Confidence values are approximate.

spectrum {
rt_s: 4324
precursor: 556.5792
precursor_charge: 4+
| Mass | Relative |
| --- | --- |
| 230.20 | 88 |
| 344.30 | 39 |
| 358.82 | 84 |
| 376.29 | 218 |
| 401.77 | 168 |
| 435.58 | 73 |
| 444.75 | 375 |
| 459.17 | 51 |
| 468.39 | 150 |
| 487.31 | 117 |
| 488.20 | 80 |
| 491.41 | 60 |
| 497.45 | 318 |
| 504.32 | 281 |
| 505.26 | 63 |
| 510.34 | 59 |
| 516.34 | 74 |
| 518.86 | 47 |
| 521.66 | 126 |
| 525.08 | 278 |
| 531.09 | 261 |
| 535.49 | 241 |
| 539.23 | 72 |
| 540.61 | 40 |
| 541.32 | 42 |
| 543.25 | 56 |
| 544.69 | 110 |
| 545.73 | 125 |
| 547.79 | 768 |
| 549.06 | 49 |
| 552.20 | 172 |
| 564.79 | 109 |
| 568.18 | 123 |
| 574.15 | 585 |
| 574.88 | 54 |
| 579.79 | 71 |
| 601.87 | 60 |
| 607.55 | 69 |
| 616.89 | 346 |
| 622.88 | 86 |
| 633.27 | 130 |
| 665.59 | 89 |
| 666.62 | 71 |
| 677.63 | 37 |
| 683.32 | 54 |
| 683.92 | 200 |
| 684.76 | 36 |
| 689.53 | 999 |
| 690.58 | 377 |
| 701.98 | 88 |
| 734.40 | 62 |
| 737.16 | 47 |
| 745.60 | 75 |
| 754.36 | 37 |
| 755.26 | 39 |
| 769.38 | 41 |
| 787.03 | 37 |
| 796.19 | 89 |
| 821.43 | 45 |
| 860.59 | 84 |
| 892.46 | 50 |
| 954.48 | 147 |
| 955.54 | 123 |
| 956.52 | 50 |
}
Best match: [TMT6plex]-K[TMT6plex]EK[TMT6plex]EEASTEQK[TMT6plex] (99%)
Modified residues: a TMT 6/10/11-plex tag on the N-terminus, a TMT 6/10/11-plex tag on K1, a TMT 6/10/11-plex tag on K3 and a TMT 6/10/11-plex tag on K11
Theoretical neutral mass: 2222.2930 Da
Bonds covered: 7 of 10
Peak labels:
376.29 → y1+
444.75 → b5+++
468.39 → b6+++
487.31 → y2-NH3+
497.45 → b7+++
504.32 → y2+
505.26 → y2+ isotope
531.09 → b8+++
552.20 → precursor-H2O++++
574.15 → b9+++
616.89 → b10+++
633.27 → y3+
701.98 → b6++
734.40 → y4+
754.36 → y9++
796.19 → b8++
821.43 → y5+
860.59 → b9++
892.46 → y6+

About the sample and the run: Sample from Rattus norvegicus. The sample: strain: Han Wistar (RjHan:WI); time: 12 weeks on diet; diet: CDAA and CSAA animals mixed in one TMT plex. Digest: trypsin. Acquired on Orbitrap Fusion Lumos with CID. Fragment m/z values are accurate only to about 0.5.